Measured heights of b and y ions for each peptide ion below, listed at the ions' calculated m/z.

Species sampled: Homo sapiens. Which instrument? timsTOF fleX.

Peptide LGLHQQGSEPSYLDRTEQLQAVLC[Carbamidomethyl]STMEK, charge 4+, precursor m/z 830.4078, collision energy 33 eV
411.217(14) [b8 2+]
434.699(49) [y7 2+]
475.738(33) [b9 2+]
484.233(35) [y8 2+]
508.244(49) [y4]
524.265(59) [b10 2+]
549.314(49) [b5]
583.781(7) [y10 2+]
595.276(8) [y5]
640.323(43) [y11 2+]
649.312(34) [b12 2+]
734.394(23) [b7]
755.306(100) [y6]
821.426(29) [b8]
841.418(23) [b15 2+]
868.390(70) [y7]
897.448(37) [y15 2+]
950.469(46) [b9]
954.961(69) [y16 2+]
956.463(34) [b17 2+]
967.459(42) [y8]
1011.503(24) [y17 2+]
1020.493(25) [b18 2+]
1038.496(72) [y9]
1077.035(98) [b19 2+]
1093.035(54) [y18 2+]
1134.554(13) [b11]
1141.064(54) [b20 2+]
1166.554(40) [y10]
1176.583(45) [b21 2+]
1185.077(8) [y20 2+]
1226.117(30) [b22 2+]

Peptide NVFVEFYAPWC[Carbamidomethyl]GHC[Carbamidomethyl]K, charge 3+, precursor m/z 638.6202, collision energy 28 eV
307.143(31) [y2]
444.202(13) [y3]
460.255(29) [b4]
472.697(38) [y7 2+]
501.224(24) [y4]
508.215(36) [y8 2+]
589.298(42) [b5]
589.747(29) [y9 2+]
661.254(14) [y5]
663.281(12) [y10 2+]
727.803(56) [y11 2+]
736.366(28) [b6]
777.337(25) [y12 2+]
847.334(23) [y6]
850.871(100) [y13 2+]
899.430(33) [b7]
900.405(28) [y14 2+]
944.387(52) [y7]
1015.424(38) [y8]
1178.487(19) [y9]
1325.555(13) [y10]
1454.598(31) [y11]

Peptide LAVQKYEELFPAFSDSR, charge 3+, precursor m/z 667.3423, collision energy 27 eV
284.197(81) [b3]
377.178(95) [y3]
390.188(24) [y7 2+]
463.722(79) [y8 2+]
464.210(61) [y4]
481.253(57) [b8 2+]
537.795(55) [b9 2+]
540.350(55) [b5]
611.278(73) [y5]
611.329(63) [b10 2+]
659.856(73) [b11 2+]
682.315(46) [y6]
703.414(44) [b6]
779.368(100) [y7]
832.456(44) [b7]
926.437(67) [y8]
943.968(67) [y16 2+]
961.499(26) [b8]
1039.521(47) [y9]
1074.583(44) [b9]
1221.651(28) [b10]

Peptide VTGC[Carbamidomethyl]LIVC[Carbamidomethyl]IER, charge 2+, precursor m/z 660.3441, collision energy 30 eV
201.123(71) [b2]
418.175(23) [b4]
531.260(96) [b5]
577.276(85) [y4]
644.344(64) [b6]
676.345(85) [y5]
743.412(26) [b7]
789.429(100) [y6]
902.513(21) [y7]
903.443(21) [b8]
1016.527(9) [b9]
1062.543(20) [y8]
1119.565(56) [y9]
1220.613(22) [y10]

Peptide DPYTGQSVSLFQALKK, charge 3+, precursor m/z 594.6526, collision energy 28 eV
376.150(65) [b3]
424.274(42) [y7 2+]
459.329(35) [y4]
517.324(41) [y9 2+]
534.219(53) [b5]
560.840(73) [y10 2+]
587.388(42) [y5]
624.869(45) [y11 2+]
653.380(96) [y12 2+]
662.278(100) [b6]
703.904(68) [y13 2+]
734.456(45) [y6]
749.310(16) [b7]
785.435(50) [y14 2+]
847.540(56) [y7]
848.378(9) [b8]
934.572(75) [y8]
1033.641(40) [y9]
1120.672(45) [y10]

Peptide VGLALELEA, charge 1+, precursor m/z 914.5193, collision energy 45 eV
270.181(8) [b3]
332.182(5) [y3]
341.218(12) [b4]
454.302(14) [b5]
461.224(11) [y4]
574.308(8) [y5]
583.345(100) [b6]
645.345(11) [y6]
696.429(47) [b7]
758.429(6) [y7]
815.451(1) [y8]
825.472(92) [b8]

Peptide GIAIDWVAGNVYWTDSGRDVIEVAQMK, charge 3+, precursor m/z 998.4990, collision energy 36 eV
242.150(49) [b3]
355.234(56) [b4]
470.261(55) [b5]
656.340(38) [b6]
666.851(57) [y12 2+]
705.360(40) [y6]
724.364(9) [y13 2+]
755.409(10) [b7]
774.888(58) [y14 2+]
826.446(57) [b8]
867.928(67) [y15 2+]
883.467(45) [b9]
949.459(100) [y16 2+]
997.510(40) [b10]
998.993(59) [y17 2+]
1056.015(53) [y18 2+]
1084.526(88) [y19 2+]
1120.044(66) [y20 2+]
1169.578(66) [y21 2+]
1262.618(61) [y22 2+]
1320.132(47) [y23 2+]

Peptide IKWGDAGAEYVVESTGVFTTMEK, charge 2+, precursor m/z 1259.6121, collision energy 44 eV
508.244(100) [y4]
671.351(90) [b6]
855.428(13) [y7]
912.450(37) [y8]
928.452(62) [b9]
1100.529(37) [y10]
1190.584(87) [b11]

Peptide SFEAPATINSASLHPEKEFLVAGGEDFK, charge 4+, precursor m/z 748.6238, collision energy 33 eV
595.272(82) [y5]
652.294(69) [y6]
723.331(60) [y7]
762.378(83) [b15 2+]
783.396(76) [y14 2+]
822.399(36) [y8]
935.483(92) [y9]
1088.039(100) [y20 2+]
1195.105(76) [y22 2+]
1565.785(28) [y14]

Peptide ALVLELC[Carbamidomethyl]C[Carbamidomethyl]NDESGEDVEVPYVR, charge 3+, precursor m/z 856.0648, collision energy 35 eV
267.655(47) [y4 2+]
284.197(20) [b3]
397.281(37) [b4]
431.245(31) [y7 2+]
526.324(49) [b5]
534.303(100) [y4]
625.307(38) [y11 2+]
633.372(84) [y5]
639.408(39) [b6]
689.828(36) [y12 2+]
762.414(61) [y6]
799.438(29) [b7]
959.469(36) [b8]
964.393(40) [y16 2+]
976.510(21) [y8]
1020.935(27) [y17 2+]
1162.574(14) [y10]
1188.539(6) [b10]
1191.533(19) [y20 2+]
1249.606(28) [y11]
1317.581(29) [b11]
1590.677(8) [b14]

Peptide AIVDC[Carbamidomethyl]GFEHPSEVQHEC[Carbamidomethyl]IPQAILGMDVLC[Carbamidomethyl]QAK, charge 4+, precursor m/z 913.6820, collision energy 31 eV
346.208(85) [y3]
482.733(89) [y8 2+]
506.239(21) [y4]
511.244(58) [y9 2+]
559.254(37) [b5]
567.786(95) [y10 2+]
619.323(32) [y5]
624.328(63) [y11 2+]
718.392(62) [y6]
763.344(48) [b7]
772.402(26) [y14 2+]
833.419(41) [y7]
964.459(48) [y8]
1021.481(53) [y9]
1054.962(55) [b18 2+]
1134.565(62) [y10]
1167.518(58) [b20 2+]
1203.036(82) [b21 2+]
1247.649(37) [y11]
1259.578(57) [b22 2+]
1316.120(39) [b23 2+]
1344.631(54) [b24 2+]
1467.665(100) [b26 2+]

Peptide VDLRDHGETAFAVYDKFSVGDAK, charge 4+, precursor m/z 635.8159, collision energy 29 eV
333.177(73) [y3]
362.187(51) [y7 2+]
390.198(36) [y4]
397.201(26) [b7 2+]
461.723(91) [b8 2+]
512.246(73) [b9 2+]
547.765(100) [b10 2+]
576.299(29) [y6]
621.299(67) [b11 2+]
650.333(59) [y12 2+]
656.818(97) [b12 2+]
706.352(46) [b13 2+]
723.367(43) [y7]
723.867(12) [y13 2+]
759.385(75) [y14 2+]
809.909(83) [y15 2+]
845.397(69) [b15 2+]
851.462(44) [y8]
902.941(48) [y17 2+]
909.444(56) [b16 2+]
922.438(64) [b8]
966.489(65) [y9]
1023.485(39) [b9]
1129.552(48) [y10]
1241.591(38) [b11]